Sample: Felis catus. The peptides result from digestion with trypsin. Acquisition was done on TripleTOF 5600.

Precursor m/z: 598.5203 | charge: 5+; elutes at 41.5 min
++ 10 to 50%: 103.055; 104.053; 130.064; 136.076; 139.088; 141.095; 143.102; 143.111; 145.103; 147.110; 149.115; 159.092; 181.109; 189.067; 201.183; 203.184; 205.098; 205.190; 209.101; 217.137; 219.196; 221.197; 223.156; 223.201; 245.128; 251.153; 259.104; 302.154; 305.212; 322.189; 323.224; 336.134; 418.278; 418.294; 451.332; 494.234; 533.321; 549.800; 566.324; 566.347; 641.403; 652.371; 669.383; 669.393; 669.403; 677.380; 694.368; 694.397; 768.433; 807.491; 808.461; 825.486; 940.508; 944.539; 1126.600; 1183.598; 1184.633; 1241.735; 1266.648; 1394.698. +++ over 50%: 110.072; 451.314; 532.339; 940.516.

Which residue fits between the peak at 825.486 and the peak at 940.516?
Between the peaks lies a gap of 115.030, matching aspartate (D), for which the residue mass is 115.027.

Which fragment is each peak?
451.314 is y1 | 566.347 is y2 | 694.397 is y3 | 807.491 is y4 | 944.539 is y5 | 1241.735 is y8 | 418.294 is b1 | 532.339 is b2 | 669.403 is b3 | 825.486 is b5 | 940.516 is b6 | 1126.600 is b7 | 1183.598 is b8 | 677.380 is y3-NH3 | 652.371 is b3-NH3 | 808.461 is b5-NH3 | 1266.648 is b9-H2O | 1394.698 is b10-H2O | 641.403 is a3 | 181.109 is int AH-CO | 189.067 is int GM | 205.098 is int FG | 209.101 is int AH | 302.154 is int GML | 322.189 is int IAH | 336.134 is int FGM | 494.234 is int HLQD | 104.053 is imm(M) | 110.072 is imm(H) | 159.092 is imm(W) | 305.212 is intact tag

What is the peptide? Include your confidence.
(itraq8)-LNHVGDWGTQFGMLIAHLQDK(itraq8) 99%

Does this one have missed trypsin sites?
No missed sites.

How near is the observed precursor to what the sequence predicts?
The m/z should be 598.5253 in theory, so the error is -8.3 ppm.

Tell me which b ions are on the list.
b1, b2, b3, b5, b6, b7 and b8.